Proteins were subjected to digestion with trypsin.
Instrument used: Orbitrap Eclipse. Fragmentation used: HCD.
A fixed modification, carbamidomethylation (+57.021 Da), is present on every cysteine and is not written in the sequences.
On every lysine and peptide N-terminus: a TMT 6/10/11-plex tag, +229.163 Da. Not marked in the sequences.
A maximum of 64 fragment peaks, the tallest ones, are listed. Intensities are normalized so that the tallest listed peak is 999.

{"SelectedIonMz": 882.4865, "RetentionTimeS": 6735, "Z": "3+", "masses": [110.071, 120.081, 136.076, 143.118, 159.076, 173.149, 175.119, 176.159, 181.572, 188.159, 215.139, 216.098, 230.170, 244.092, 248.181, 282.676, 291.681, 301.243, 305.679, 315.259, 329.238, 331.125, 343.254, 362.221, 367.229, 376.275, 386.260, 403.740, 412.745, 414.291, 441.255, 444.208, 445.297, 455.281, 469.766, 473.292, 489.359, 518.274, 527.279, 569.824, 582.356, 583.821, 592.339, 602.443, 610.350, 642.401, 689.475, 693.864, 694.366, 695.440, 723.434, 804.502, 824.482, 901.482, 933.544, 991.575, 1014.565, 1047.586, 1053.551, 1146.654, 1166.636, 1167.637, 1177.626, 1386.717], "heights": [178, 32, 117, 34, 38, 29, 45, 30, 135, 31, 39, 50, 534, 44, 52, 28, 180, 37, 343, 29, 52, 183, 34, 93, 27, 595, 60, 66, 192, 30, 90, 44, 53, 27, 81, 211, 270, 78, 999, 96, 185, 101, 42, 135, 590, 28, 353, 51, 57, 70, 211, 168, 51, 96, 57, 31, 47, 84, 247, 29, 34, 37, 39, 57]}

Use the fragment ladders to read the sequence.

From precursor m/z 882.4865 and charge 3+, the neutral mass comes to 2644.438 Da.

y fragments, read from the C-terminus, starting with one water and one proton (19.018):
y1 376.275: +357.257 = K(+229.16)
y2 489.359: +113.084 = L/I
y3 602.443: +113.084 = L/I
y4 689.475: +87.032 = S
y5 804.502: +115.027 = tentatively D
y6 933.544: +129.042 = E
y7 1047.586: +114.042 = N
y8 1146.654: +99.068 = V
Remainder from the last y ion to MH+: 1498.79 = a stretch of undetermined residues

b series, N-terminal residue first, counted from a proton (1.007):
b1 329.238: +328.231 = V with the terminal +229.16
b2 386.260: +57.022 = G
b3 473.292: +87.032 = S
b4 610.350: +137.058 = H
b5 723.434: +113.084 = L/I
b6 824.482: +101.048 = T
b 1053.551: +229.069 = a gap that could be D + N
b 1166.636: +113.085 = L/I
b 1386.717: +220.081 = a gap that could be G + Y

From b 1386.717, y 1146.654 and the neutral mass: 113.08 = L/I

The steps fix VGSHLT<gap 229.069>L<gap 220.081>LVNE<gap 115.027>SLLK, where a mass stands for residues that they leave open. L = Leu or Ile.

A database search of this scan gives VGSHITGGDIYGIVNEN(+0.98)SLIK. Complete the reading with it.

229.069 Da is GGD, whose residues add up to 229.070.
220.081 Da is YG, whose residues add up to 220.085.
115.027 Da is N(+0.98), whose residues add up to 115.027.
Whole peptide: calculated 2644.448 Da, measured 2644.438.

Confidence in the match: very high, 99%
Peak assignments:
110.071 imm(H)
136.076 imm(Y)
159.076 internal TG
215.139 internal IT
216.098 internal TGG
230.170 tag ion
244.092 internal NE
301.243 a1
305.679 b4 2+
329.238 b1
331.125 internal TGGD
362.221 b5 2+
376.275 y1
386.260 b2
403.740 b6-H2O 2+
412.745 b6 2+
441.255 b7 2+
445.297 a3
455.281 b3-H2O
469.766 b8 2+
473.292 b3
489.359 y2
518.274 b9-H2O 2+
527.279 b9 2+
582.356 a4
583.821 b10 2+
592.339 b4-H2O
602.443 y3
610.350 b4
689.475 y4
693.864 b12 2+
694.366 b12 2+ 13C
695.440 a5
723.434 b5
804.502 y5
824.482 b6
933.544 y6
1047.586 y7
1053.551 b9
1146.654 y8
1166.636 b10
1167.637 b10 13C
1386.717 b12